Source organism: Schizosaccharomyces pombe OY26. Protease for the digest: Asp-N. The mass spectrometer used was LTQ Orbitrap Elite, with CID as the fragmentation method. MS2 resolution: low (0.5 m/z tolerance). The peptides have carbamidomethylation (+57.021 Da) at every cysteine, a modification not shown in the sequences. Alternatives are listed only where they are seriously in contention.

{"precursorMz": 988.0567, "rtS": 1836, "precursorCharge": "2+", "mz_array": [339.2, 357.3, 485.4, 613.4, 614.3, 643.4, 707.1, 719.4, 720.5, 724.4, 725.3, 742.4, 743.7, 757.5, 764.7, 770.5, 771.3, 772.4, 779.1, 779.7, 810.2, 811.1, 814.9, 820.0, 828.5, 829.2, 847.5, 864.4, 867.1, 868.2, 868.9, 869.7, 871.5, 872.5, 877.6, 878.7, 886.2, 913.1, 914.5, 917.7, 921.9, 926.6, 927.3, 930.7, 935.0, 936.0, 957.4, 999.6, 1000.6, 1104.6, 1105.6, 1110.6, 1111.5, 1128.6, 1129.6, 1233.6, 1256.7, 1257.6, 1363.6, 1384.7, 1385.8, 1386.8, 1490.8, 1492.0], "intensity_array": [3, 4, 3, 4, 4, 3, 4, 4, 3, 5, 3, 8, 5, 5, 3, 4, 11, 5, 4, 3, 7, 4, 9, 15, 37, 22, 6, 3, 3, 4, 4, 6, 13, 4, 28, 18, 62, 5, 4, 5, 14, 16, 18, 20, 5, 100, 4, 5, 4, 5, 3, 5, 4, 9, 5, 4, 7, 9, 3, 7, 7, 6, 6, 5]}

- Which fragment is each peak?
  936.0: b(16)++
886.2: b(15)++
828.5: b(14)++
930.7: y(16)++
926.6: b(16)-H2O++
820.0: b(14)-NH3++ or b(14)-H2O++
871.5: b(7)
1128.6: b(9)
742.4: b(6)
1256.7: b(10)
1384.7: b(11)
1490.8: y(13)
847.5: y(8)
999.6: b(8)
1110.6: b(9)-H2O
1104.6: y(10)
724.4: b(6)-H2O
1129.6: b(9) isotope
719.4: y(7)
1233.6: y(11)
613.4: b(5)
357.3: b(3)
1000.6: b(8) isotope
872.5: b(7) isotope
339.2: b(3)-H2O
1105.6: y(10) isotope
485.4: b(4)

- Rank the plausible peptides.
  DKLKKEEKEKKTAVDVS
Chance of being right: 99%